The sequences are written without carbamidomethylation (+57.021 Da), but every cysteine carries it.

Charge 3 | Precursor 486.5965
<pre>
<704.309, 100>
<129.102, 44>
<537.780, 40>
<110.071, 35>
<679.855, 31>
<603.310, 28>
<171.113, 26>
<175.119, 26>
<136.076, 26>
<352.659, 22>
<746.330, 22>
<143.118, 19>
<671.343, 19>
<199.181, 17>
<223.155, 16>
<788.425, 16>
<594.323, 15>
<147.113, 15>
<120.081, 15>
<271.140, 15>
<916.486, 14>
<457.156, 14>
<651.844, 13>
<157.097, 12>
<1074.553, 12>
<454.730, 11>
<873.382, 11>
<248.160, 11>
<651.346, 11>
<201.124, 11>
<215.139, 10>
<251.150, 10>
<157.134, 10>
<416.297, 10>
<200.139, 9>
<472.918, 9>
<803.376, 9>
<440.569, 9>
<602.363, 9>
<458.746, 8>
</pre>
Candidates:
1. VGNLGTGAGKGELER | secure, 99%
Formula: C60H104N20O22
Intensity explained: 40%
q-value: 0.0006
Source protein: Serine/arginine-rich splicing factor 7 (Srsf7, Q8BL97)
Taxon: Mus musculus
Precursor neutral mass: 1456.768 Da
Peptide ends: one end was not made by the enzyme
Assigned peaks: 129.102 (a2); 157.097 (b2); 175.119 (y1); 271.140 (b3); 458.746 (y9^2); 537.780 (y11^2); 594.323 (y12^2); 603.310 (y5); 651.346 (y13^2); 651.844 (y13^2 M+1); 671.343 (y14-17^2); 679.855 (y14^2); 788.425 (y7); 916.486 (y9); 1074.553 (y11)

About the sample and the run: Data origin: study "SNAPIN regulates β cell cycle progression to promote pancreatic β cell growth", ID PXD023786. Sample source (organism): Mus musculus. Sample details: strain: Min6; material: pancreatic beta cell line cells; treatment: anti-Flag pull-down; extract: Flag immunoprecipitation eluate. Peptides were generated by digestion with trypsin. Spectra were acquired by HCD fragmentation; the instrument was Orbitrap Fusion Lumos.